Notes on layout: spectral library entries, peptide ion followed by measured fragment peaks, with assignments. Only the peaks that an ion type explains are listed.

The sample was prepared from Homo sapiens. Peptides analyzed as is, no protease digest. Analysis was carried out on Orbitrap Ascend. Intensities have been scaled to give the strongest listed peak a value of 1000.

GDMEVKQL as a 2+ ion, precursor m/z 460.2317
1) 132.102 / 213 <y1>
2) 242.150 / 480 <y2-H2O>
3) 243.134 / 409 <y2-NH3>
4) 260.161 / 390 <y2>
5) 388.255 / 548 <y3>
6) 433.140 / 180 <b4>
7) 485.273 / 235 <int. EVKQ>
8) 487.325 / 1000 <y4>
9) 598.357 / 271 <y5-H2O>
10) 616.366 / 849 <y5>
11) 747.407 / 481 <y6>
12) 770.351 / 196 <b7-H2O>
13) 788.362 / 438 <b7>
Confidence: 99%

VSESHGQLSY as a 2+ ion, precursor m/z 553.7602
1) 136.076 / 464 <immonium Y>
2) 159.113 / 108 <a2>
3) 182.081 / 633 <y1>
4) 251.102 / 89 <y2-H2O>
5) 269.113 / 657 <y2>
6) 463.221 / 97 <b9(2+)>
7) 540.239 / 105 <b5>
8) 697.330 / 88 <a7>
9) 725.322 / 713 <b7>
10) 810.406 / 523 <a8>
11) 838.405 / 1000 <b8>
12) 907.428 / 505 <b9-H2O>
13) 920.404 / 127 <y8>
14) 925.440 / 391 <b9>
15) 1007.443 / 419 <y9>
Confidence: 99%

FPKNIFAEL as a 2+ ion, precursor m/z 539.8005
1) 120.081 / 422 <immonium F>
2) 132.102 / 156 <y1>
3) 173.092 / 82 <int. AE-CO>
4) 191.118 / 47 <int. FA-CO>
5) 201.087 / 155 <int. AE>
6) 217.134 / 47 <a2>
7) 219.113 / 41 <int. FA>
8) 243.134 / 560 <y2-H2O>
9) 261.144 / 55 <y2>
10) 314.171 / 35 <y3-H2O>
11) 332.181 / 36 <y3>
12) 348.155 / 42 <int. FAE>
13) 373.223 / 37 <b3>
14) 409.731 / 59 <b7(2+)>
15) 453.282 / 33 <int. PKNI>
16) 572.356 / 55 <a5>
17) 600.350 / 232 <b5>
18) 671.391 / 138 <int. PKNIFA>
19) 719.425 / 232 <a6>
20) 747.419 / 535 <b6>
21) 790.462 / 377 <a7>
22) 818.457 / 782 <b7>
23) 834.479 / 103 <y7>
24) 919.510 / 336 <a8>
25) 929.494 / 42 <b8-H2O>
26) 930.477 / 46 <b8-NH3>
27) 931.527 / 216 <y8>
28) 947.499 / 1000 <b8>
29) 1078.593 / 257 <precursor>
Confidence: 99%

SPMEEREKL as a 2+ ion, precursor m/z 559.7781
1) 157.097 / 53 <a2>
2) 185.092 / 26 <b2>
3) 298.122 / 13 <b3-H2O>
4) 445.174 / 10 <b4>
5) 545.341 / 16 <y4>
6) 674.387 / 53 <y5>
7) 803.438 / 84 <y6>
8) 859.357 / 23 <b7>
9) 916.454 / 67 <y7-H2O>
10) 934.467 / 217 <y7>
11) 987.459 / 105 <b8>
12) 1013.503 / 21 <y8-H2O>
13) 1031.517 / 213 <y8>
14) 1118.548 / 1000 <precursor>
Confidence: 99%

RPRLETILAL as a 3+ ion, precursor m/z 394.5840
1) 132.102 / 186 <y1>
2) 203.139 / 75 <y2>
3) 652.391 / 104 <b5>
4) 725.442 / 79 <a6>
5) 735.427 / 89 <b6-H2O>
6) 753.437 / 299 <b6>
7) 838.521 / 501 <a7>
8) 866.521 / 700 <b7>
9) 951.610 / 452 <a8>
10) 979.606 / 1000 <b8>
11) 1050.644 / 482 <b9>
Confidence: 99%